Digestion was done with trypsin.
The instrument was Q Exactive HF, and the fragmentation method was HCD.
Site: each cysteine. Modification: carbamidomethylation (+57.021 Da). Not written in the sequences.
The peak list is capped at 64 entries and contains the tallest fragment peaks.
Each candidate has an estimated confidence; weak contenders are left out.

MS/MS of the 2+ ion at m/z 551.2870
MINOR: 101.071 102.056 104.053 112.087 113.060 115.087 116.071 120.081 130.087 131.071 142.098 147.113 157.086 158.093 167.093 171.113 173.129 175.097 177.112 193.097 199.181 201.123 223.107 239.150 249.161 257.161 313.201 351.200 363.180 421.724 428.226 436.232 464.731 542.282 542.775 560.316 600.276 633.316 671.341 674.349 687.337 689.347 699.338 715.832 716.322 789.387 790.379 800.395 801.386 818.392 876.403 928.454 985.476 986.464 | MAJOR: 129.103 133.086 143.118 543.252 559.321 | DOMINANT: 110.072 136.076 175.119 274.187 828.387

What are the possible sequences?
VGRDDGVEVR
Confidence: 99%

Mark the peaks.
175.119 [y1], 274.187 [y2], 559.321 [y5], 674.349 [y6], 789.387 [y7], 313.201 [b3], 428.226 [b4], 543.252 [b5], 600.276 [b6], 699.338 [b7], 828.387 [b8], 158.093 [y1-NH3], 257.161 [y2-NH3], 928.454 [y8-NH3], 464.731 [y8-NH3^2], 985.476 [y9-NH3], 129.103 [a2], 800.395 [a8], 542.282 [prec-H2O^2], 542.775 [prec-NH3^2], 102.056 [immonium E], 112.087 [immonium R-NH3]

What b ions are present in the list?
b3, b4, b5, b6, b7 and b8.

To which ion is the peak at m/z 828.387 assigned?
Assignment for m/z 828.387: b8, i.e. the first 8 residues (VGRDDGVE), charge 1+.

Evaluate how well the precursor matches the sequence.
Taking 551.2860 as the calculated m/z, the error equals +1.8 ppm.